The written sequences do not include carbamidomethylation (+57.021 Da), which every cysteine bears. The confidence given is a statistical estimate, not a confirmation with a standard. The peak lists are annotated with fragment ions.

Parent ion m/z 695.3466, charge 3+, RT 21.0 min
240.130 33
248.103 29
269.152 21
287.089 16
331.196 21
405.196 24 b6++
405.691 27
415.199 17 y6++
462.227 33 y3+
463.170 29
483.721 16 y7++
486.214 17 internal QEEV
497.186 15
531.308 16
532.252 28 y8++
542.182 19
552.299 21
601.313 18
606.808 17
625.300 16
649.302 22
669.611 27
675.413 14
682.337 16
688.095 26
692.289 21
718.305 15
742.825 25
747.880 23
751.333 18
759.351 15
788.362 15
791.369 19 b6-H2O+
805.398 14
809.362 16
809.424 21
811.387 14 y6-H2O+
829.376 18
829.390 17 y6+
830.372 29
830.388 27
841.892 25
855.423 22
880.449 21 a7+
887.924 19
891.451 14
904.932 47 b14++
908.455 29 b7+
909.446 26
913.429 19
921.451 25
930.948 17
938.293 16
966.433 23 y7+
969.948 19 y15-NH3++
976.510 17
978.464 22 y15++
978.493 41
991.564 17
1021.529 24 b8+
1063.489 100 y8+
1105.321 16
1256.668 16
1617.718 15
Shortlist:
* KFFQEEVIPHHTEWEK	99%
PTMs: none
Chemical formula: C98H138N24O27
Backbone bonds with an ion: 8 of 15
Residues the ladder does not order: F2-E6, H11-E13, E15-K16

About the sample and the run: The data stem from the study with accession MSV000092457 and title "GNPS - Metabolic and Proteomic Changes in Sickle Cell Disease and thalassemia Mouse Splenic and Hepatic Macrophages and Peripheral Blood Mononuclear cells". organism=Mus musculus. Conditions of this sample: material: spleen macrophages; health: beta-thalassemia; genotype: Hbbth3/+ (heterozygous beta1/beta2 globin deletion). Digest: trypsin. Acquisition was done on timsTOF Pro 2.